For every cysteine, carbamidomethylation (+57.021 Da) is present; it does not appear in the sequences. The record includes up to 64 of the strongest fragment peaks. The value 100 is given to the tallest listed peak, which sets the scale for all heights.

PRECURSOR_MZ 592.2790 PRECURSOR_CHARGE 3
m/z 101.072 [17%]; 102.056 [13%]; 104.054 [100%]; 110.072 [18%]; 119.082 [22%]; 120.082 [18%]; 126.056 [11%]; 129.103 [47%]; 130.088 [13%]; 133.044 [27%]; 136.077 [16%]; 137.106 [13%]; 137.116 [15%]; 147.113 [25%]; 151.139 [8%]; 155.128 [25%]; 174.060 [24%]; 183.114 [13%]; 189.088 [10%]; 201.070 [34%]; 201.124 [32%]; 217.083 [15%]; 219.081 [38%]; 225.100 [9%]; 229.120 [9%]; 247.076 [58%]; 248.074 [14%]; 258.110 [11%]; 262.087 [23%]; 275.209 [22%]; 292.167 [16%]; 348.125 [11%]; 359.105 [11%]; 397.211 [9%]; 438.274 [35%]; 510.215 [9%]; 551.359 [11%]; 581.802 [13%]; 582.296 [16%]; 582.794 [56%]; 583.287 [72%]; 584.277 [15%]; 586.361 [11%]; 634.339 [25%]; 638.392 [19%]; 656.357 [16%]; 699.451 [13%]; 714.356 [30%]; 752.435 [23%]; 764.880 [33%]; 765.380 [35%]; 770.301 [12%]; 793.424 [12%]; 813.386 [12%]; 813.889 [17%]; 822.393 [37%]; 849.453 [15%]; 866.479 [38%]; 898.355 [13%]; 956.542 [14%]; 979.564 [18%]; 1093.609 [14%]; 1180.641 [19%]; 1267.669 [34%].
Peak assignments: 147.11 (y1) | 275.21 (y2) | 438.27 (y3) | 551.36 (y4) | 638.39 (y5) | 752.44 (y6) | 866.48 (y7) | 979.56 (y8) | 1093.61 (y9) | 1180.64 (y10) | 1267.67 (y11) | 634.34 (y11(2+)) | 714.36 (y12(2+)) | 764.88 (y13(2+)) | 822.39 (y14(2+)) | 247.08 (b2) | 348.13 (b3) | 129.10 (y1-18) | 130.09 (y1-17) | 849.45 (y7-17) | 813.39 (y14-18(2+)) | 219.08 (a2) | 183.11 (internal SI-18) | 189.09 (internal DT-28) | 201.12 (internal SI) | 217.08 (internal DT) | 262.09 (internal TC) | 292.17 (internal YK) | 104.05 (immonium M) | 133.04 (immonium C(cam)) | 136.08 (immonium Y) | 765.38 (y13(2+) isotope) | 813.89 (y14-18(2+) isotope)
Proposed peptide: MDTCSSNLNNSIYKK
Chance of being right: 0.99
Formula: C72H119N21O27S2
Precursor mass error: +7.1 ppm
Intensity explained: 61%
Bond coverage: 14 of 14
Measured neutral mass: 1773.815 Da
Residues the ladder does not order: none

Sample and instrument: Organism of origin: Homo sapiens. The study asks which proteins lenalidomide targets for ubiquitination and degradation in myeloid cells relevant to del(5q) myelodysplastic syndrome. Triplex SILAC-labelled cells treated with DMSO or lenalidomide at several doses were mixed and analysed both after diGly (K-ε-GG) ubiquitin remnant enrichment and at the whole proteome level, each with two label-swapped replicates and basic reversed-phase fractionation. Sample conditions: extract: whole proteome; method: triplex SILAC (light/medium/heavy), basic reversed-phase fractionation, Q Exactive; silac mix: light DMSO, medium lenalidomide 1 uM, heavy lenalidomide 10 uM; fraction: 21. Digestion of the proteins employed trypsin. Precursor fragmentation: HCD.